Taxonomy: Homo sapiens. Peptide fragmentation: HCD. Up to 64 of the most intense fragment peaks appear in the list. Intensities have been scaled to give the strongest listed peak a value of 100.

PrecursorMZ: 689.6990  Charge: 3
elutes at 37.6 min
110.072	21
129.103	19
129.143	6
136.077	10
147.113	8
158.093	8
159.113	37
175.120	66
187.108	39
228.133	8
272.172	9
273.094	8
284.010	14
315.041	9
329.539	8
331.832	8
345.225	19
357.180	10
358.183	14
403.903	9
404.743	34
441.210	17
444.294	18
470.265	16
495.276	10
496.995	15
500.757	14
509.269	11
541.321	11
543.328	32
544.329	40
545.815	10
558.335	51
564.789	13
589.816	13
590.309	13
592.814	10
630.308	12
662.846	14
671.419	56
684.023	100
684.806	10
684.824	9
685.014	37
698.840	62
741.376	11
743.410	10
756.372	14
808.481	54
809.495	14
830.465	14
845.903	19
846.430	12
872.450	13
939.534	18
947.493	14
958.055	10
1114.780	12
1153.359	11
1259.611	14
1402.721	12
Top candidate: KRSELEEQQMHLNVGLR
Confidence: 99%
Calculated mass: 2066.0691 Da
Precursor mass error: +2.9 ppm
Protein match: Cytoplasmic dynein 1 heavy chain 1 (DYNC1H1, Q14204)
Protein positions: 3190-3206
Species: Homo sapiens
Observed mass: 2066.075 Da
Residues whose order the peaks leave open: K1-E6, G15-L16
Matched peaks: 175.120 -> y_1 | 345.225 -> y_3 | 444.294 -> y_4 | 558.335 -> y_5 | 671.419 -> y_6 | 808.481 -> y_7 | 404.743 -> y_7++ | 470.265 -> y_8++ | 662.846 -> y_11++ | 743.410 -> b_6 | 872.450 -> b_7 | 500.757 -> b_8++ | 564.789 -> b_9++ | 1259.611 -> b_10 | 630.308 -> b_10++ | 698.840 -> b_11++ | 158.093 -> y_1-NH3 | 589.816 -> y_10-NH3++ | 684.023 -> precursor-NH3+++ | 228.133 -> int LN | 110.072 -> immonium H